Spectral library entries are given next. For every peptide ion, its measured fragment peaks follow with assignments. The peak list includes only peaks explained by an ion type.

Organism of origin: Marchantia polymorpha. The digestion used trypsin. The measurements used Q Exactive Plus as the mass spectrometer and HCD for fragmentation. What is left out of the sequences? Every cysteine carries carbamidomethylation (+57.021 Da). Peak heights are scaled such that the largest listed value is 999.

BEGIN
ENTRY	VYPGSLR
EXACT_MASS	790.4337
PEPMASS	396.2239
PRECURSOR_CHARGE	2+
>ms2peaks
- m=112.088;h=12 immonium R-NH3
- m=136.076;h=702 immonium Y
- m=155.081;h=27 PG internal
- m=158.092;h=21 y1-NH3
- m=175.119;h=146 y1
- m=235.144;h=536 a2
- m=242.113;h=31 PGS internal
- m=263.139;h=78 b2
- m=265.158;h=658 y5 2+
- m=346.690;h=14 y6 2+
- m=355.199;h=16 PGSL internal
- m=375.232;h=46 y3
- m=432.255;h=271 y4
- m=511.299;h=19 y5-H2O
- m=512.282;h=74 y5-NH3
- m=529.309;h=999 y5
- m=692.371;h=36 y6
END
Confidence: 99%

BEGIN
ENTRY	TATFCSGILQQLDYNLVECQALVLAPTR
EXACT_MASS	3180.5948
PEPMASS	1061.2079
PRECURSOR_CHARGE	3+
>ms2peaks
- m=101.071;h=42 immonium Q
- m=120.081;h=56 immonium F
- m=136.075;h=130 immonium Y
- m=145.097;h=35 a2
- m=173.092;h=40 b2
- m=175.118;h=114 y1
- m=228.133;h=43 NL internal
- m=229.117;h=43 LD internal
- m=256.128;h=56 b3-H2O
- m=274.139;h=56 b3
- m=278.112;h=37 YN internal
- m=289.095;h=70 CQ internal
- m=356.192;h=57 y3-NH3
- m=357.176;h=39 QLD internal
- m=360.132;h=70 CQA internal
- m=373.218;h=923 y3
- m=393.137;h=45 DYN internal
- m=400.126;h=54 ECQ-H2O internal
- m=403.196;h=53 b4-H2O
- m=418.136;h=53 ECQ internal
- m=444.255;h=999 y4
- m=473.216;h=35 CQAL internal
- m=489.177;h=51 ECQA internal
- m=506.221;h=61 LDYN internal
- m=557.338;h=615 y5
- m=656.406;h=465 y6
- m=707.277;h=69 b7-H2O
- m=725.283;h=39 b7
- m=769.489;h=235 y7
- m=810.375;h=72 a8
- m=820.363;h=152 b8-H2O
- m=838.376;h=159 b8
- m=840.525;h=237 y8
- m=933.446;h=82 b9-H2O
- m=951.455;h=101 b9
- m=968.584;h=102 y9
- m=1079.509;h=77 b10
- m=1128.617;h=258 y10
- m=1207.562;h=180 b11
- m=1257.657;h=511 y11
- m=1320.645;h=71 b12
- m=1356.728;h=270 y12
END
Confidence: 99%

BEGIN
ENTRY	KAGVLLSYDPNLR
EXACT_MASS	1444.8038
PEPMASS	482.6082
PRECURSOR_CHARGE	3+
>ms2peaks
- m=120.081;h=74 b3-H2O 2+
- m=136.076;h=593 immonium Y
- m=173.128;h=22 LS-CO internal
- m=175.119;h=131 y1
- m=183.112;h=21 b2-NH3
- m=201.123;h=34 LS internal
- m=212.103;h=33 PN internal
- m=223.107;h=160 SY-CO internal
- m=228.134;h=50 NL internal
- m=250.152;h=201 y4 2+
- m=251.102;h=83 SY internal
- m=270.180;h=35 GVL internal
- m=279.097;h=77 YD internal
- m=288.203;h=37 y2
- m=307.666;h=24 y5 2+
- m=328.233;h=31 a4
- m=341.219;h=55 AGVL internal
- m=356.228;h=76 b4
- m=366.130;h=56 SYD internal
- m=385.220;h=30 y3-NH3
- m=402.244;h=73 y3
- m=441.319;h=83 a5
- m=469.313;h=300 b5
- m=499.298;h=999 y4
- m=554.401;h=41 a6
- m=582.396;h=138 b6
- m=614.324;h=195 y5
- m=651.413;h=76 b7-H2O
- m=669.427;h=107 b7
- m=777.387;h=196 y6
- m=864.418;h=131 y7
END
Confidence: 99%

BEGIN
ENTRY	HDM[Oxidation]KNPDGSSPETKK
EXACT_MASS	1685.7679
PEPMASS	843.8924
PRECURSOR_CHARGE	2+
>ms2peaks
- m=110.071;h=212 immonium H
- m=129.102;h=114 y1-H2O
- m=253.092;h=360 b2
- m=275.206;h=108 y2
- m=376.255;h=164 y3
- m=528.223;h=123 b4
- m=578.270;h=97 b5-CH4SO
- m=602.351;h=116 y5
- m=624.253;h=181 b5-H2O
- m=717.846;h=115 y13 2+
- m=770.839;h=209 b14 2+
- m=775.355;h=165 y14 2+
- m=811.889;h=999 precursor-CH4SO 2+
- m=833.430;h=281 y8
- m=834.888;h=360 precursor-H2O 2+
- m=1045.510;h=340 y10
- m=1159.545;h=220 y11
END
Confidence: 99%